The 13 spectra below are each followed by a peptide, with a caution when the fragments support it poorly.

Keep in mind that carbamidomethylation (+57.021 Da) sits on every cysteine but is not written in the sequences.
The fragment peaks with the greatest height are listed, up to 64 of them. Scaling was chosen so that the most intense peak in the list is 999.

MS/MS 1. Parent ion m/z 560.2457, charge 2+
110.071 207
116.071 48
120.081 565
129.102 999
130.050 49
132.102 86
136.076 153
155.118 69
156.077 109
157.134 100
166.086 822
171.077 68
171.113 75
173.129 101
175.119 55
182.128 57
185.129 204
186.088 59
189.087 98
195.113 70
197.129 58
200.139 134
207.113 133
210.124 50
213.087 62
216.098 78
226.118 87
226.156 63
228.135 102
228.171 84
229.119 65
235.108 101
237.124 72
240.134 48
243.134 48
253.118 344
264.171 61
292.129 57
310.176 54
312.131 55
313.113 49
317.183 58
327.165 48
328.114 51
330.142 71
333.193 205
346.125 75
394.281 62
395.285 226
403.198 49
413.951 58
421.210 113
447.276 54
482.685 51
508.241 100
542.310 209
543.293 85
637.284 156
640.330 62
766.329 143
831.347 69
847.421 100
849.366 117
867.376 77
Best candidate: KYESEETSF (firm)
Molecular formula: C49H70N10O20
Calculated mass: 1118.4768 Da
Precursor error: +0.1 ppm
Backbone bonds with an ion: 6 of 8
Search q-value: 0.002
Precursor neutral mass: 1118.477 Da
Peak assignments: 166.09 y1, 253.12 y2, 421.21 b3, 508.24 b4, 637.28 b5, 766.33 b6, 867.38 b7, 235.11 y2-H2O, 403.20 b3-H2O, 849.37 b7-H2O, 264.17 a2, 328.11 ESE-H2O internal, 346.13 ESE internal, 120.08 F immonium, 136.08 Y immonium

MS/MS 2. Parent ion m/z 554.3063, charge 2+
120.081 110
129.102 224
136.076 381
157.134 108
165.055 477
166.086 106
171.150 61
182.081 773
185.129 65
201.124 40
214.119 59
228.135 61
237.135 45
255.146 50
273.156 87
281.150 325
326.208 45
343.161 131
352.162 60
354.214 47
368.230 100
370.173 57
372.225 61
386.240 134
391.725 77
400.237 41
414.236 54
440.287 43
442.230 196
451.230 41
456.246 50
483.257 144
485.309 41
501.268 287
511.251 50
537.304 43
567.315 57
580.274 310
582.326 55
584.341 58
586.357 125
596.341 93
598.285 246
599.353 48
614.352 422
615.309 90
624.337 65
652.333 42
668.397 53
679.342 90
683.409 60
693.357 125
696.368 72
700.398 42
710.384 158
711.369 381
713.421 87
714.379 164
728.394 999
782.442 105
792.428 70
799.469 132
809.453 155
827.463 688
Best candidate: GSKIDLNVVY (firm)
Molecular formula: C50H82N12O16
Calculated mass: 1106.5972 Da
Precursor error: +0.8 ppm
Backbone bonds with an ion: 7 of 9
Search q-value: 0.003
Precursor neutral mass: 1106.598 Da
Peak assignments: 182.08 y1, 281.15 y2, 273.16 b3, 386.24 b4, 501.27 b5, 614.35 b6, 728.39 b7, 827.46 b8, 414.24 b8²⁺, 255.15 b3-H2O, 368.23 b4-H2O, 483.26 b5-H2O, 596.34 b6-H2O, 710.38 b7-H2O, 711.37 b7-NH3, 809.45 b8-H2O, 586.36 a6, 700.40 a7, 799.47 a8, 214.12 NV internal, 228.14 LN internal, 343.16 DLN internal, 442.23 DLNV internal, 456.25 IDLN internal, 136.08 Y immonium

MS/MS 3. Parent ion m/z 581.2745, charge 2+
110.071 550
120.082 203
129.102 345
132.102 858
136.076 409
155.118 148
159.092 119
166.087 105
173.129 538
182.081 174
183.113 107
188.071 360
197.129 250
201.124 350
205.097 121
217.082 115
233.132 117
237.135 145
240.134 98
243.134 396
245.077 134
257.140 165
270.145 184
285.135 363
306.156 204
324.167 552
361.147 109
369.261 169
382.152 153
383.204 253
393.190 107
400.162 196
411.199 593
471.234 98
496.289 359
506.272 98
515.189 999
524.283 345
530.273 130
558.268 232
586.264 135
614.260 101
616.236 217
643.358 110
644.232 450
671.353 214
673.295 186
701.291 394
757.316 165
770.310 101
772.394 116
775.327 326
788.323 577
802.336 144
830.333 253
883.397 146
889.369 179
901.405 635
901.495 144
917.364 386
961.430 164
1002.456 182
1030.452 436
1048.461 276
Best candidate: LSSVHFDDEL (firm)
Molecular formula: C51H76N12O19
Calculated mass: 1160.5350 Da
Precursor error: -0.4 ppm
Backbone bonds with an ion: 7 of 9
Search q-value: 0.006
Precursor neutral mass: 1160.534 Da
Peak assignments: 132.10 y1, 775.33 y6, 961.43 y8, 1048.46 y9, 201.12 b2, 524.28 b5, 671.35 b6, 901.41 b8, 1030.45 b9, 243.13 y2-H2O, 757.32 y6-H2O, 183.11 b2-H2O, 270.15 b3-H2O, 506.27 b5-H2O, 883.40 b8-H2O, 173.13 a2, 496.29 a5, 643.36 a6, 1002.46 a9, 306.16 SVH-H2O internal, 324.17 SVH internal, 400.16 HFD internal, 411.20 SSVH internal, 471.23 SVHF internal, 515.19 HFDD internal, 110.07 H immonium, 120.08 F immonium

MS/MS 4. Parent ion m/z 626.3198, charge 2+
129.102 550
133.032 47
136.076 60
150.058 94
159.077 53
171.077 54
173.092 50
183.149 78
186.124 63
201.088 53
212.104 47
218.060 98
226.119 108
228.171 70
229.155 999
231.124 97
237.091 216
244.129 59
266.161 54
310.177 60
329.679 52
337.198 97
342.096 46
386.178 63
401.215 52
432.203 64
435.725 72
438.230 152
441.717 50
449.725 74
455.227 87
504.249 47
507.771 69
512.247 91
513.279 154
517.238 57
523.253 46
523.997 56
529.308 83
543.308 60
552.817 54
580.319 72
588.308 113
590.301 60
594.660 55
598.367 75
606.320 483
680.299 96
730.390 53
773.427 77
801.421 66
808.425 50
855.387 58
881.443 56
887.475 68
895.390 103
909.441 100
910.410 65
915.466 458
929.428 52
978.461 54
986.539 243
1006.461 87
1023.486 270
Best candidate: KHAKDAEENPL (good)
Molecular formula: C53H86N16O19
Calculated mass: 1250.6255 Da
Precursor error: -0.4 ppm
Backbone bonds with an ion: 5 of 10
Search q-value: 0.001
Precursor neutral mass: 1250.625 Da
Peak assignments: 229.16 y2, 266.16 b2, 337.20 b3, 580.32 b5, 909.44 b8, 455.23 b8²⁺, 1023.49 b9, 512.25 b9²⁺, 1006.46 b9-NH3, 881.44 a8

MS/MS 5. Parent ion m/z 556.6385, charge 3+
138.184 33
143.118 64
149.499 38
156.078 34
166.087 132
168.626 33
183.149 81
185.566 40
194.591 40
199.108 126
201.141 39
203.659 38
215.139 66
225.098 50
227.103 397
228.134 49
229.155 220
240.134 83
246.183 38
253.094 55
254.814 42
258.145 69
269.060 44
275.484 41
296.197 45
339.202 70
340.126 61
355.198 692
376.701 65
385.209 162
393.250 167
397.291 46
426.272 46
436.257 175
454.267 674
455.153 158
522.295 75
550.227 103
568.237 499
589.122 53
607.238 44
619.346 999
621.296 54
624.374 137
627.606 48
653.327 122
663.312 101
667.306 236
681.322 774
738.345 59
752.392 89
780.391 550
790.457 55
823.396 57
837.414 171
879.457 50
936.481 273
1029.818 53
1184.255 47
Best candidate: ISHDDLVVGLPEKVF (firm)
Molecular formula: C77H122N18O23
Calculated mass: 1666.8930 Da
Precursor error: +0.4 ppm
Backbone bonds with an ion: 9 of 14
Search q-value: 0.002
Precursor neutral mass: 1666.894 Da
Peak assignments: 166.09 y1, 393.25 y3, 522.30 y4, 619.35 y5, 568.24 b5, 681.32 b6, 780.39 b7, 879.46 b8, 936.48 b9, 550.23 b5-H2O, 663.31 b6-H2O, 653.33 a6, 752.39 a7, 199.11 PE-CO internal, 225.10 SH internal, 227.10 PE internal, 240.13 EK-H2O internal, 253.09 HD internal, 258.15 EK internal, 340.13 SHD internal, 355.20 PEK internal, 454.27 PEKV internal, 455.15 SHDD internal

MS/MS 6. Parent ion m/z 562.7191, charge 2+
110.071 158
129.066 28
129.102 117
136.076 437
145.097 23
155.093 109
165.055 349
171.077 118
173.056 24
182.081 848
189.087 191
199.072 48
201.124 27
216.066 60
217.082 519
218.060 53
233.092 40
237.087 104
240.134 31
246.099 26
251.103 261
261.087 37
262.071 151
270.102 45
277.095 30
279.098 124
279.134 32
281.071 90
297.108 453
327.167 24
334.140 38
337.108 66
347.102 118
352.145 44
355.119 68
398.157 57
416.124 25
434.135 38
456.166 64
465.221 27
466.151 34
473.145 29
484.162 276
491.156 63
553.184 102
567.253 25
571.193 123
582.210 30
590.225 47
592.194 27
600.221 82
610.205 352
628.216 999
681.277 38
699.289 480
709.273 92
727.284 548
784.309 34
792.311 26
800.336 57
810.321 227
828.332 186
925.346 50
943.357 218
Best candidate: HCGESGVTDY (firm)
Molecular formula: C45H65N13O19S
Calculated mass: 1123.4240 Da
Precursor error: -0.3 ppm
Backbone bonds with an ion: 7 of 9
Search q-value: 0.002
Precursor neutral mass: 1123.424 Da
Peak assignments: 182.08 y1, 297.11 y2, 398.16 y3, 355.12 b3, 484.16 b4, 571.19 b5, 628.22 b6, 727.28 b7, 828.33 b8, 943.36 b9, 279.10 y2-H2O, 337.11 b3-H2O, 466.15 b4-H2O, 553.18 b5-H2O, 277.10 b5-H2O²⁺, 610.21 b6-H2O, 709.27 b7-H2O, 810.32 b8-H2O, 925.35 b9-H2O, 270.10 a2, 456.17 a4, 600.22 a6, 699.29 a7, 800.34 a8, 189.09 ES-CO internal, 199.07 ES-H2O internal, 201.12 VT internal, 217.08 ES internal, 218.06 CG internal, 347.10 CGE internal, 434.14 CGES internal, 110.07 H immonium, 136.08 Y immonium

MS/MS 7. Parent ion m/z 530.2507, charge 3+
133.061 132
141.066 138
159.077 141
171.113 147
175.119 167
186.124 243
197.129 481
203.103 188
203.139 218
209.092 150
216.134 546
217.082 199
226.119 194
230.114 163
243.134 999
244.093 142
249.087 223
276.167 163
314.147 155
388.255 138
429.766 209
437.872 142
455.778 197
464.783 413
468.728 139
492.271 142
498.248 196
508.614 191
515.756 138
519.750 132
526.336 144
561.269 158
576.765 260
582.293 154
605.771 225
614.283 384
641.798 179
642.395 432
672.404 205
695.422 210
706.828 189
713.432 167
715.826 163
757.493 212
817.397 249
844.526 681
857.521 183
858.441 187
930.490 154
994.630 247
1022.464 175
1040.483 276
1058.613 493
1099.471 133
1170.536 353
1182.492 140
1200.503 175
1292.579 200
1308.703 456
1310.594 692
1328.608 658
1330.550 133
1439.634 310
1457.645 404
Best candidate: KCHREKDTDGTEL (fair)
Precursor neutral mass: 1587.730 Da
Peak assignments: 582.29 b4, 1170.54 b9, 614.28 b10²⁺, 1328.61 b11, 1457.65 b12, 243.13 y2-H2O, 468.73 b7-H2O²⁺, 519.75 b8-NH3²⁺, 576.77 b9-H2O²⁺, 605.77 b10-NH3²⁺, 1310.59 b11-H2O, 1439.63 b12-H2O

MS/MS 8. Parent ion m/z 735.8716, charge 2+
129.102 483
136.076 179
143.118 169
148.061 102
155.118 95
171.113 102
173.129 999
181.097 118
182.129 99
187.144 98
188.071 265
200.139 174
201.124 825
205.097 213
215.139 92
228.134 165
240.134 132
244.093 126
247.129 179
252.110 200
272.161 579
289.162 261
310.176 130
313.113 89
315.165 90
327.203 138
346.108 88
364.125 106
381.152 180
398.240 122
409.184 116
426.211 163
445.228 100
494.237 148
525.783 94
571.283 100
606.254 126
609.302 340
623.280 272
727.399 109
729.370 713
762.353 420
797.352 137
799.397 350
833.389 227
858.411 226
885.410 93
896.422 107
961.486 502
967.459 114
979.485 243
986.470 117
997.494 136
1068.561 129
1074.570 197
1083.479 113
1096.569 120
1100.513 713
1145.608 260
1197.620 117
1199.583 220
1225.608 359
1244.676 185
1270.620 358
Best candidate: TVAVNQEPRGDVW (firm)
Molecular formula: C64H99N19O21
Calculated mass: 1469.7263 Da
Precursor error: +1.6 ppm
Backbone bonds with an ion: 7 of 12
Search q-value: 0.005
Precursor neutral mass: 1469.729 Da
Peak assignments: 205.10 y1, 729.37 y6, 858.41 y7, 986.47 y8, 1100.51 y9, 1199.58 y10, 1270.62 y11, 201.12 b2, 272.16 b3, 1083.48 y9-NH3, 173.13 a2, 426.21 PRGD internal

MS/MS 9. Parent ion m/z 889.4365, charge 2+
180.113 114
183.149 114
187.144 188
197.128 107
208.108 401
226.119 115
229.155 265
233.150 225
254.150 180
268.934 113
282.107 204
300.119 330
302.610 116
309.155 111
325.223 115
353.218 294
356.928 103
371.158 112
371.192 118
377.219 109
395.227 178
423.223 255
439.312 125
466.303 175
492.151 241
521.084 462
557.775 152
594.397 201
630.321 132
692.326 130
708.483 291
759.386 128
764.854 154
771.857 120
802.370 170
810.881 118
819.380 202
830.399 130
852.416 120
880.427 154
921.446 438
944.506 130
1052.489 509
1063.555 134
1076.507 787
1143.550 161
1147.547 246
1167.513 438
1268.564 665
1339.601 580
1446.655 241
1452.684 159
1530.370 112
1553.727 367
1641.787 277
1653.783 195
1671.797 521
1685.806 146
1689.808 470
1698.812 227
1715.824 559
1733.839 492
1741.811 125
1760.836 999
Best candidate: no confident match
Precursor neutral mass: 1776.858 Da

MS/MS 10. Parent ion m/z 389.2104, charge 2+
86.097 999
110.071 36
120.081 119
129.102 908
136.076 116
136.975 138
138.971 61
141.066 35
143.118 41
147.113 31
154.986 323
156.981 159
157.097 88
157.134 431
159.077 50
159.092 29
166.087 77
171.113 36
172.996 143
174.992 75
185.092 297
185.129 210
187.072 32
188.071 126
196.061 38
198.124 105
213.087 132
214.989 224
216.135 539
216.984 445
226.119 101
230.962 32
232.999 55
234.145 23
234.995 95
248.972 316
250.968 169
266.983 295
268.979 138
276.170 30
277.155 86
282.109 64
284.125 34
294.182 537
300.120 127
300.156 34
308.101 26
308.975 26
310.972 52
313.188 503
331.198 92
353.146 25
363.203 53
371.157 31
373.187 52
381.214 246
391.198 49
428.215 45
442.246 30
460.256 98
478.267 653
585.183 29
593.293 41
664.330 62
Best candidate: IADPSKF (firm)
Molecular formula: C36H56N8O11
Calculated mass: 776.4069 Da
Precursor error: -0.8 ppm
Backbone bonds with an ion: 6 of 6
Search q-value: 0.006
Precursor neutral mass: 776.406 Da
Peak assignments: 166.09 y1, 294.18 y2, 381.21 y3, 478.27 y4, 593.29 y5, 664.33 y6, 185.13 b2, 300.16 b3, 276.17 y2-H2O, 277.16 y2-NH3, 363.20 y3-H2O, 460.26 y4-H2O, 157.13 a2, 282.11 DPS-H2O internal, 284.13 ADP internal, 300.12 DPS internal, 313.19 PSK internal, 371.16 ADPS internal, 428.22 DPSK internal, 86.10 L/I immonium, 120.08 F immonium

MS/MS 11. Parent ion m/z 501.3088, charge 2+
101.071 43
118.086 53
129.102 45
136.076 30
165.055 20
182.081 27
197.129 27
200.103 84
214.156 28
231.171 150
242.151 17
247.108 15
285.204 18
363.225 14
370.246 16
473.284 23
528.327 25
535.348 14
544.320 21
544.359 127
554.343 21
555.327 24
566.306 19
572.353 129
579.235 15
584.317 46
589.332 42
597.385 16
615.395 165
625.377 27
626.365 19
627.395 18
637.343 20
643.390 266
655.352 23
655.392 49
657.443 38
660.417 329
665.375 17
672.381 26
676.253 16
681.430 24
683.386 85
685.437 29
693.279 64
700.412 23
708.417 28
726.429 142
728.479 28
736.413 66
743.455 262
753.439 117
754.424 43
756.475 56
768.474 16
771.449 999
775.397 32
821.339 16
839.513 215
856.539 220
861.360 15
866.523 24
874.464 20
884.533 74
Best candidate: unidentified
Precursor neutral mass: 1000.603 Da

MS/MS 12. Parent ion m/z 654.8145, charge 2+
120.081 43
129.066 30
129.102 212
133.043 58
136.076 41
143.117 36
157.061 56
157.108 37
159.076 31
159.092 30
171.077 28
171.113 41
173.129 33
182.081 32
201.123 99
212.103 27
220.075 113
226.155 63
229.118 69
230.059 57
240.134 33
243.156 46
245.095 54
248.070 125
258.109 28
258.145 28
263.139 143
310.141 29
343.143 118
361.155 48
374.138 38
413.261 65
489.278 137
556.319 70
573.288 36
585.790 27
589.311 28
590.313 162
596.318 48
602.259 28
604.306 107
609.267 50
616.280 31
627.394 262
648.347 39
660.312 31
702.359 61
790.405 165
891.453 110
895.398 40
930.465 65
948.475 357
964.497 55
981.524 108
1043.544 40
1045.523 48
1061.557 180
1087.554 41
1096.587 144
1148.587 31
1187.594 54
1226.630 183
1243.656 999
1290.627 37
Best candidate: none found
Precursor neutral mass: 1307.614 Da

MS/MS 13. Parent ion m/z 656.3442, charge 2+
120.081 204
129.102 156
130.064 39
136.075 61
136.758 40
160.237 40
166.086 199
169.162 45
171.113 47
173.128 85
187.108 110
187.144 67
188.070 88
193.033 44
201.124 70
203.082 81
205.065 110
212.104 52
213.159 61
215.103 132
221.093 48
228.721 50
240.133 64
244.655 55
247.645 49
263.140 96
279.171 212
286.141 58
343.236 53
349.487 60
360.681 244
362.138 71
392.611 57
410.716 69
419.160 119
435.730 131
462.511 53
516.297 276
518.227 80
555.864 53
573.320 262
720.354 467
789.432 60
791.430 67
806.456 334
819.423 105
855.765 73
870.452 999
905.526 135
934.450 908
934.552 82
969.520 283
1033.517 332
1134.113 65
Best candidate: RM(ox)LVGM(ox)VDVIF (firm)
Molecular formula: C58H98N14O16S2
Calculated mass: 1310.6727 Da
Precursor error: +0.9 ppm
Backbone bonds with an ion: 7 of 10
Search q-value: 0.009
Precursor neutral mass: 1310.674 Da
Peak assignments: 166.09 y1, 279.17 y2, 516.30 b4, 573.32 b5, 720.35 b6, 360.68 b6²⁺, 819.42 b7, 934.45 b8, 1033.52 b9, 870.45 b8-CH4SO, 969.52 b9-CH4SO, 791.43 a7, 187.11 VD-CO internal, 205.07 GM(ox) internal, 213.16 LV internal, 215.10 VD internal, 362.14 M(ox)VD internal, 419.16 GM(ox)VD internal, 120.08 F immonium

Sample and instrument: The sample analysed here came from Caenorhabditis elegans. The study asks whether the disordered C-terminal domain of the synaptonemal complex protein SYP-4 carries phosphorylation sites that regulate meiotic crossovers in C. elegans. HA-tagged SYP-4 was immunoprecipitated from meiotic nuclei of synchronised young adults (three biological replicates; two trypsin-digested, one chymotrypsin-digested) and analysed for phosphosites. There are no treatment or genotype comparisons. Protease used: chymotrypsin.